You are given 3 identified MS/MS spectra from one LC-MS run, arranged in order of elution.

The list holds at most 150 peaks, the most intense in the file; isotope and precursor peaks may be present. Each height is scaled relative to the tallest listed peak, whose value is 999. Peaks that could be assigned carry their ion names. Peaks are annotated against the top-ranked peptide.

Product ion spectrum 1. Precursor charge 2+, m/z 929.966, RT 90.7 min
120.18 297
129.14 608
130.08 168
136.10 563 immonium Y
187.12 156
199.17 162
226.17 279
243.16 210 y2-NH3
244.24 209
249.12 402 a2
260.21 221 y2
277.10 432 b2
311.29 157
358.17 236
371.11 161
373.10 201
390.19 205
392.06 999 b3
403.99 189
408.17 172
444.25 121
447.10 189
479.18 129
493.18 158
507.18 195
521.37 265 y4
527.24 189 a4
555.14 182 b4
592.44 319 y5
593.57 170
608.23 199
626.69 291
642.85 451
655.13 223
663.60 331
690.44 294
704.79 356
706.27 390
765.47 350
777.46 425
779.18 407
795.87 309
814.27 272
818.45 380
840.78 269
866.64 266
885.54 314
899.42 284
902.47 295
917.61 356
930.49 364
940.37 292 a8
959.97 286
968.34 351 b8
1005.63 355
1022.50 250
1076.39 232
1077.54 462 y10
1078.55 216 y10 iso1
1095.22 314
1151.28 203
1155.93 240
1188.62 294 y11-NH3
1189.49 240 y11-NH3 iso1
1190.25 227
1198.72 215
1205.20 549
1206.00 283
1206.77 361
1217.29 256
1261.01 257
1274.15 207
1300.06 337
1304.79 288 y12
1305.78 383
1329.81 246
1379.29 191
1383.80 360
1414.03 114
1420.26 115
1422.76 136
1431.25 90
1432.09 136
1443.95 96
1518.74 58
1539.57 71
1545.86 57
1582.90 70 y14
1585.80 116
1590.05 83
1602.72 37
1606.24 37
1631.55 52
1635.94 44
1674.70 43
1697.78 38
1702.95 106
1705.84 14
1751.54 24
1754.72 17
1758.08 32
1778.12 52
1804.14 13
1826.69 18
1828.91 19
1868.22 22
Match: FEDYVQSVDIAAFNKI, very strong
PTMs: none; Cleavages seen: 8 of 15; Order not fixed by the main ion series: F1-E2, V5-Q6, S7-V8, D9-A11, F13-N14, K15-I16

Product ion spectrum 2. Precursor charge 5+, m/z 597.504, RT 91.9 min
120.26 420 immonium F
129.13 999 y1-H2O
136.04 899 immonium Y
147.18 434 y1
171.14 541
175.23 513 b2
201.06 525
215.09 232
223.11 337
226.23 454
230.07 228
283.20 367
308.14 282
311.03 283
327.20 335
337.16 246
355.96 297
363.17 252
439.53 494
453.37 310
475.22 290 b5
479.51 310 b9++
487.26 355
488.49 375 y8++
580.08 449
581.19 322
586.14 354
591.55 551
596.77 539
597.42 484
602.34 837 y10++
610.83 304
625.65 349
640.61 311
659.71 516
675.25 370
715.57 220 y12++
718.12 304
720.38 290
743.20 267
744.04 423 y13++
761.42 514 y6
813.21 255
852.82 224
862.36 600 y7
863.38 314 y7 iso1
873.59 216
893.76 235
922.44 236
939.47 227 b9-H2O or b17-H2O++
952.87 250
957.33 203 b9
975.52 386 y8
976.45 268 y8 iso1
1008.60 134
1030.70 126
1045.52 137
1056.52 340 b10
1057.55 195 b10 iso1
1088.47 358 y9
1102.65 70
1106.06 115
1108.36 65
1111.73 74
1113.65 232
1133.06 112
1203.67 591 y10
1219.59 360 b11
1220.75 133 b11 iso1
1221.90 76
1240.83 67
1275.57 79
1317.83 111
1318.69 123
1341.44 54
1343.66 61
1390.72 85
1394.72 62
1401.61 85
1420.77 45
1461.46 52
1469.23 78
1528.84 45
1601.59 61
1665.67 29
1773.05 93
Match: SSDNAPQKEVYFMGLIDILTHYDAKK, very strong
PTMs: none; Cleavages seen: 13 of 25; Order not fixed by the main ion series: D3-A5, P6-E9, F12-M13, H21-K25

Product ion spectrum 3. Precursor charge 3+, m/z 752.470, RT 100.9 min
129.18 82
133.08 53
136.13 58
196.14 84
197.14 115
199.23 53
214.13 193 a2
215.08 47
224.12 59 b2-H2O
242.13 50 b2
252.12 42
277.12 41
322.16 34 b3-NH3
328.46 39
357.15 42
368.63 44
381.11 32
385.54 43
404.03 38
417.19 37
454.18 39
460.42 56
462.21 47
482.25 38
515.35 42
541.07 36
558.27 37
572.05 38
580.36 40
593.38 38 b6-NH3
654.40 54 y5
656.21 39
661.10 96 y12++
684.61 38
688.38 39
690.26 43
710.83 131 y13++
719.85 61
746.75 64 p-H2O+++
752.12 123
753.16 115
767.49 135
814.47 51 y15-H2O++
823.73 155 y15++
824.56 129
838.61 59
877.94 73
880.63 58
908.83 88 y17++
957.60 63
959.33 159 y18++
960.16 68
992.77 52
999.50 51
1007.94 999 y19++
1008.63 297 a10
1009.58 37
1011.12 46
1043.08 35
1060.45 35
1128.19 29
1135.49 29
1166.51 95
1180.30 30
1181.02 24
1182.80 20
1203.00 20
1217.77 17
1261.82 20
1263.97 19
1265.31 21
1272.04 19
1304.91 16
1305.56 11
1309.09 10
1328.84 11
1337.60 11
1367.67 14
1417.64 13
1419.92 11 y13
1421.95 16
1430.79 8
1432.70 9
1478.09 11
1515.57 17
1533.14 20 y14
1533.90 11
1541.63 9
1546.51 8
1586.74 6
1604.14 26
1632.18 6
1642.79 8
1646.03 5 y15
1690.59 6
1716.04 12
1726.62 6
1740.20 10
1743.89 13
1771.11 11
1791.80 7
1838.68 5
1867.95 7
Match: QLPTGLLLVTGPLAINRIPLR, strong
PTMs: none; Cleavages seen: 8 of 20; Order not fixed by the main ion series: Q1-L2, G5-L6, T10-N16, R17-R21

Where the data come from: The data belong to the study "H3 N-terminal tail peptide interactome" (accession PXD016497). Organism of origin: Xenopus laevis. The study asks why the histone variant H3.3, and in particular its serine 31, is required for Xenopus gastrulation. Biotinylated H3.3 N-terminal tail peptides (wild type, S31A, phospho-mimic S31D) were used as baits in pull-downs from interphase or mitotic Xenopus egg extracts to identify proteins attracted or repelled by the S31 change. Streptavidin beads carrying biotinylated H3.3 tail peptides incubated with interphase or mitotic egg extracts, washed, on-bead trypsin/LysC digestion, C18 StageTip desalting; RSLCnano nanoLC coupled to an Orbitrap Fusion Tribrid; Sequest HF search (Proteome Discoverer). Recorded for this sample: material: egg extract; extract: biotinylated H3.3 N-terminal tail peptide pull-down, streptavidin beads. Protease: trypsin. Fragmentation was done with HCD. Fragment m/z values are accurate only to about 0.5.